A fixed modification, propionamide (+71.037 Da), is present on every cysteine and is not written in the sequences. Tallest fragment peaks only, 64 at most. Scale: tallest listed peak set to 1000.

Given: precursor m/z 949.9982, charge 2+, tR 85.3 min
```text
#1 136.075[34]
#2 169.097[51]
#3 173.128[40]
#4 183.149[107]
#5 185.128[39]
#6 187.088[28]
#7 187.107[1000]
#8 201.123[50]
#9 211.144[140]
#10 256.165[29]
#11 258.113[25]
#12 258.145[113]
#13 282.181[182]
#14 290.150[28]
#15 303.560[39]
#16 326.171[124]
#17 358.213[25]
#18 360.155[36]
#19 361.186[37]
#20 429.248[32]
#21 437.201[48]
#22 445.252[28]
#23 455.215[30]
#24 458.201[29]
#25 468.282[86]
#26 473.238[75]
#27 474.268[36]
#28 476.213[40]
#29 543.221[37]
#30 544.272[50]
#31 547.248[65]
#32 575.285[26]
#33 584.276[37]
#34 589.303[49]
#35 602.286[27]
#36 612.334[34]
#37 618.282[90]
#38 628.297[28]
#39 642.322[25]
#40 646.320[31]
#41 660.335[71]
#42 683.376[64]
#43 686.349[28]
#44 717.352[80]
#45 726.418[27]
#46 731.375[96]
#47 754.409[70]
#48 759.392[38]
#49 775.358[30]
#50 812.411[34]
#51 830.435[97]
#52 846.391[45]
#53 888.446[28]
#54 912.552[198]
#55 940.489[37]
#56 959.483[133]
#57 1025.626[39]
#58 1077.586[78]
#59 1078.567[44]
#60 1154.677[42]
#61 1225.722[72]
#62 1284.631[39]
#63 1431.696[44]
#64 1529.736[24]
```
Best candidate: IAAFADAAVEPIDFPLAPA (prob. 0.99)
Elemental formula: C90H135N19O26
Theoretical neutral mass: 1897.9826 Da
Precursor mass error: -0.4 ppm
Explained intensity: 62%
Bonds covered: 12 of 18
From protein: Acetyl-CoA acetyltransferase, mitochondrial (ACAT1, Q29RZ0)
Precursor neutral mass: 1897.982 Da
Stretches of unproven order: I1-A2, F4-A5, P11-D13, P15-L16, P18-A19
Peak assignments:
187.107: y2
282.181: internal-PLA
211.144: internal-PI
959.483: b10
326.171: internal-VEP
258.145: y3
183.149: internal-PI-28
830.435: b9
731.375: b8
468.282: y5
473.238: internal-PIDF
660.335: b7
683.376: internal-PIDFPL
169.097: y2-18
589.303: b6
1431.696: b14
185.128: b2
1284.631: b13
361.186: internal-AAFA
360.155: internal-DFP
474.268: b5
429.248: internal-FPLA
455.215: internal-EPID
256.165: b3
290.150: internal-AAF
358.213: internal-FPL
642.322: b7-18

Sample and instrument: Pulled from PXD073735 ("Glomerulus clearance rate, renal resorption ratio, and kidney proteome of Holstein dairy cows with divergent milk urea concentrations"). The sample derives from Bos taurus. Experimental condition: strain: German Holstein; material: kidney cortex and medulla; medium: total mixed ration, 15% crude protein. Enzyme: trypsin. Data were collected on Q Exactive HF.